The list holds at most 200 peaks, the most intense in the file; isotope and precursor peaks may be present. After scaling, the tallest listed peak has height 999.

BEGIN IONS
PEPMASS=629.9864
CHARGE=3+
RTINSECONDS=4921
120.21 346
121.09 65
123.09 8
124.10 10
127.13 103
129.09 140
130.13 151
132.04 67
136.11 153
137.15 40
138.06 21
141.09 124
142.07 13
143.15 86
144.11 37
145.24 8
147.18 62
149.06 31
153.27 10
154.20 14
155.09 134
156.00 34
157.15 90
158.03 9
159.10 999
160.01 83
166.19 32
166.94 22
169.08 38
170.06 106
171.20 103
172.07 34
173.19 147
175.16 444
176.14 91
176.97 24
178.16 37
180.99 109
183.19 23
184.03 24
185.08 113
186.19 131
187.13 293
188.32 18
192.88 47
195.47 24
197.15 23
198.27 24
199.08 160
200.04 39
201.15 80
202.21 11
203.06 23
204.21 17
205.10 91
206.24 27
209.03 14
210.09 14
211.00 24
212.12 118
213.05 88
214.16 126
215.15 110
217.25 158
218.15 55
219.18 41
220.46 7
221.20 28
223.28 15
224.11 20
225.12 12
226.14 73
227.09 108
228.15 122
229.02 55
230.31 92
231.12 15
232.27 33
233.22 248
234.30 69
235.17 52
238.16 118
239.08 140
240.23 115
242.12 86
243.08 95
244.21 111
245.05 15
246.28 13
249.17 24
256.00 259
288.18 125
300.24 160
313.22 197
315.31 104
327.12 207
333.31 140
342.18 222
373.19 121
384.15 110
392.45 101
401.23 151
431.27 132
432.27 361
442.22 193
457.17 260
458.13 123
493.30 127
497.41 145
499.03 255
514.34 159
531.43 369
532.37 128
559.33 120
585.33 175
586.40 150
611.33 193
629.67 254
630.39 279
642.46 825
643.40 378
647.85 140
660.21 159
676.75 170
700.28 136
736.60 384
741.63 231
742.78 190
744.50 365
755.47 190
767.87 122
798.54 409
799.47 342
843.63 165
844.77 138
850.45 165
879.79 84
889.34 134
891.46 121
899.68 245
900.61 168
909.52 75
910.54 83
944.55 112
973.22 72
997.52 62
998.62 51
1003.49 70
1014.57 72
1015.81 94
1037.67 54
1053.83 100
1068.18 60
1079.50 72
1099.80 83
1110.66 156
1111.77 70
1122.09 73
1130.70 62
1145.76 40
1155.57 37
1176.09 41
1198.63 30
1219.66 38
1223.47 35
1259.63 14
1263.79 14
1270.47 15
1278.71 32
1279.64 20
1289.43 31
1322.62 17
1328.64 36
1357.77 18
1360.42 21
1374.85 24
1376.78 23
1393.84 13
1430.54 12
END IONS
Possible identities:
- SVDDPPFDATVNVVGTVR (high, 99%)
Mods: none; Formula: C82H130N22O29; Theoretical neutral mass: 1886.9374 Da; Matched intensity: 22%; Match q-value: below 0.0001; Protein: UDP-glucose 4-epimerase (MSMEG_6142, A0R5C5); Species: Mycolicibacterium smegmatis; Observed mass: 1886.937 Da
Peak labels:
120.21: immonium F
157.15: y(1)-H2O
159.10: a(2)
175.16: y(1)
187.13: b(2)
432.27: y(4)
531.43: y(5)
532.37: y(5) isotope
611.33: b(6)
736.60: y(14)^2
744.50: y(7)
843.63: y(8)
944.55: y(9)
1130.70: y(11)
1374.85: y(13)

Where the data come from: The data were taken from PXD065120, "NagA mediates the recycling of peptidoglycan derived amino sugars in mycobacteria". Sample organism: Mycolicibacterium smegmatis. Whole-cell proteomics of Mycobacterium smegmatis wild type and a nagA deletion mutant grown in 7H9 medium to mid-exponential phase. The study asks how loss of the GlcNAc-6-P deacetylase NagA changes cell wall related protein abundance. Sample conditions: material: whole cells; medium: Middlebrook 7H9; time: mid-exponential phase (OD600 0.8); genotype: wild type. The digest was prepared with trypsin. Data acquired on Orbitrap Fusion. Fragments were measured at unit resolution, so match them within 0.5 m/z.